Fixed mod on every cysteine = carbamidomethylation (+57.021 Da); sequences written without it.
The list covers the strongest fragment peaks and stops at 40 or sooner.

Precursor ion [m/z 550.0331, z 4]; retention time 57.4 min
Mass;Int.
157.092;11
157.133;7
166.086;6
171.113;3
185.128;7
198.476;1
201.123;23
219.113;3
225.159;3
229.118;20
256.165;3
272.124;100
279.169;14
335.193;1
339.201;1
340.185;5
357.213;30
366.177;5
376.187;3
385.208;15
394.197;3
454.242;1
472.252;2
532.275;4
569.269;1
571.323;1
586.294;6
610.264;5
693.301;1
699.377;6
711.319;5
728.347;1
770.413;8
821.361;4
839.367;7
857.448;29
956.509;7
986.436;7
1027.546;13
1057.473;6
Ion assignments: 157.133 (internal AI-CO), 171.113 (internal AV), 185.128 (internal AI), 201.123 (a2), 219.113 (internal FA), 229.118 (b2), 256.165 (internal AIA), 335.193 (y3), 366.177 (b3), 454.242 (y4-H2O), 472.252 (y4), 569.269 (y5-NH3), 586.294 (y5), 610.264 (b5), 693.301 (b6-H2O), 699.377 (y6), 711.319 (b6), 770.413 (y7), 821.361 (b7-H2O), 839.367 (b7), 857.448 (y8), 956.509 (y9), 986.436 (b8), 1027.546 (y10), 1057.473 (b9)
Sequences that fit:
1. DLHPM[Oxidation]TQFAIAVSALNHTSK - 99%
Chemical formula: C96H153N27O30S; Monoisotopic mass: 2196.0997 Da; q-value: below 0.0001; Measured neutral mass: 2196.103 Da; Order not shown by the fragments: D1-L2, P4-M5, T18-K20

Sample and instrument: Organism: Sordaria macrospora. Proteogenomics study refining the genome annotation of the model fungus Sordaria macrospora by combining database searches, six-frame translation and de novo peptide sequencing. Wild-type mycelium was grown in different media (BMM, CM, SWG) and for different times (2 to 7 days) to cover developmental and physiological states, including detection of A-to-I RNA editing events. Sample details: strain: R19027 (wild type); genotype: wild type; genome: PRJNA391581; material: mycelium; time: 7 days; medium: BMM liquid medium; method: trypsin digestion, pH 8. Protein cleavage by trypsin.